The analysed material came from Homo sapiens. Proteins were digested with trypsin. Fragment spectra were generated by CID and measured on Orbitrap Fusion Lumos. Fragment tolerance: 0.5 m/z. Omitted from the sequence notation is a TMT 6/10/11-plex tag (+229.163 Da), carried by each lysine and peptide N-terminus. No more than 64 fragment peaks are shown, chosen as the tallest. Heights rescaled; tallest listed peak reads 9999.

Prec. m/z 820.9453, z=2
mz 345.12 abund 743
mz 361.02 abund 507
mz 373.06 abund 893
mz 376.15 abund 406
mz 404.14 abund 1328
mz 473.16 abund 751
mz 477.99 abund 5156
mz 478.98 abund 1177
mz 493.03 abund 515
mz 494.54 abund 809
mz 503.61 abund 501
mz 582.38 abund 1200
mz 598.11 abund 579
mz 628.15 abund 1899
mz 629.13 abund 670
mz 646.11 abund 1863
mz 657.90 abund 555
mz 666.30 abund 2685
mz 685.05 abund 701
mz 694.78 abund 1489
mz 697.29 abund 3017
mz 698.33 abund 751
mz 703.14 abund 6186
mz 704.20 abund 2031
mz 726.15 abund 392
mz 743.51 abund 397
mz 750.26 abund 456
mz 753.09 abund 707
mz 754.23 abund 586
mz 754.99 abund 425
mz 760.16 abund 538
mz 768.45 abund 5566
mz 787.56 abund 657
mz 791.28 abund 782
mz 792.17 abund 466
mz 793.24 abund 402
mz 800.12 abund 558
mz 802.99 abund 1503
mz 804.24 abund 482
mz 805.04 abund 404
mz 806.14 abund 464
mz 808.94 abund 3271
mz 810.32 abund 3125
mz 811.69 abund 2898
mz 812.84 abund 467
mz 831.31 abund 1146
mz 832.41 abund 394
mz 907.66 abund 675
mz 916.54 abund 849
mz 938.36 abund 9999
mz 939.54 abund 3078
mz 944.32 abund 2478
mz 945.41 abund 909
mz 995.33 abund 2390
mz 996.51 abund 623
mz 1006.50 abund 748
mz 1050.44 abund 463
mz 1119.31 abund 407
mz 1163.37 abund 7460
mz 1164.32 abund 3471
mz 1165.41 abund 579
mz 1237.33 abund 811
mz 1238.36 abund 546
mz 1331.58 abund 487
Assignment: SSPPVLQGPAPAGFS
Match probability: 99%
PTMs: only the fixed ones
Molecular formula: C72[13C]4H118N17[15N]O22
Calculated monoisotopic mass: 1639.8773 Da
Precursor mass error: -0.7 ppm
Explained intensity: 67%
Backbone bonds with an ion: 8 of 14
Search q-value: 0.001
Source protein: Protein transport protein Sec16A (SEC16A, O15027)
Protein positions: 73-87
Protein's organism: Homo sapiens
Measured neutral mass: 1639.876 Da
Residues the ladder does not order: S1-S2, P9-A10, P11-A12, G13-S15
Fragment matches:
mz,ion
938.36,b7
1163.37,b10
703.14,y8
477.99,y5
1164.32,b10 isotope
810.32,b6
939.54,b7 isotope
697.29,b5
811.69,precursor-H2O++
944.32,y10
995.33,b8
704.20,y8 isotope
628.15,y7-H2O
646.11,y7
404.14,b2
478.98,y5 isotope
831.31,y9
945.41,y10 isotope
1237.33,y13
473.16,a3
698.33,b5 isotope
685.05,y8-H2O
629.13,y7-H2O isotope
996.51,b8 isotope
598.11,b4
1238.36,y13 isotope
1331.58,b12
376.15,a2
832.41,y9 isotope